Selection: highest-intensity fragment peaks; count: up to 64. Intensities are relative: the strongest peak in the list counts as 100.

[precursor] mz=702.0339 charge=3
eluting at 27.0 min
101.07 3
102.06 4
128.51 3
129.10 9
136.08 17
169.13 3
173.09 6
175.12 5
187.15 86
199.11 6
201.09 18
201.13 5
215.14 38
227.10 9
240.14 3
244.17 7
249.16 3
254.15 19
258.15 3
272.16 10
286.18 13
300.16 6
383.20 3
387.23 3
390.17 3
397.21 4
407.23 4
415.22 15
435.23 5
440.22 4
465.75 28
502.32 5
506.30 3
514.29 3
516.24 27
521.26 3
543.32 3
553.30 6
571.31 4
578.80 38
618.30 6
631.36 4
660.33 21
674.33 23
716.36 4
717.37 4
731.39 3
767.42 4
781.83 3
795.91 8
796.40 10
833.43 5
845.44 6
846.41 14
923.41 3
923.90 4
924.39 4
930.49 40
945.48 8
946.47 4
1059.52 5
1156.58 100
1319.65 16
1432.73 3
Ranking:
  TIAEVGTLYPEPMAEAQKR	0.99
Mods: none | Molecular formula: C92H150N24O30S | Mass error: +6.1 ppm | Bond coverage: 14 of 18 | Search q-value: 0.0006 | Protein match: Nicotinate-nucleotide--dimethylbenzimidazole phosphoribosyltransferase (cobT, A0A1M6EZJ1) | Protein positions: 6-24 | Neutral mass: 2103.080 Da | Order taken from the database: T1-I2, M13-A14, A16-K18
Annotated peaks: y1 175.12; y4 502.32; y5 631.36; y7 833.43; y8 930.49; y8++ 465.75; y9 1059.52; y10 1156.58; y10++ 578.80; y11 1319.65; y11++ 660.33; y12 1432.73; y14++ 795.91; y15++ 845.44; y17++ 945.48; b2 215.14; b3 286.18; b4 415.22; b5 514.29; b6 571.31; y9-H2O++ 521.26; b4-H2O 397.21; b6-H2O 553.30; a2 187.15; a4 387.23; a6 543.32; internal AE-CO 173.09; internal PE-CO 199.11; internal AE 201.09; internal PE 227.10; internal VGT-H2O 240.14; internal GTL-H2O 254.15; internal VGT 258.15; internal GTL 272.16; internal AEV 300.16; internal YPE 390.17; internal GTLY 435.23; immonium Q 101.07; immonium E 102.06; immonium Y 136.08; y14++ isotope 796.40

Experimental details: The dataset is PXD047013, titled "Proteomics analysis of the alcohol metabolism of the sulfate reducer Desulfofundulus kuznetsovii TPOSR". The sample is from Desulfofundulus sp. TPOSR. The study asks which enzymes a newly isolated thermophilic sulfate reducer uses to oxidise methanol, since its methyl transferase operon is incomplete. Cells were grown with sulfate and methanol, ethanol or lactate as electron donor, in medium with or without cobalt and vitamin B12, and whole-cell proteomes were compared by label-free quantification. Recorded for this sample: strain: TPOSR (DSM 110707); genome: GCF_011393055.1; material: cells; treatment: methanol (20 mM) as electron donor; time: mid-exponential phase. Enzymatic digestion was performed using trypsin. Fragmentation by HCD; spectra measured on Orbitrap Exploris 480.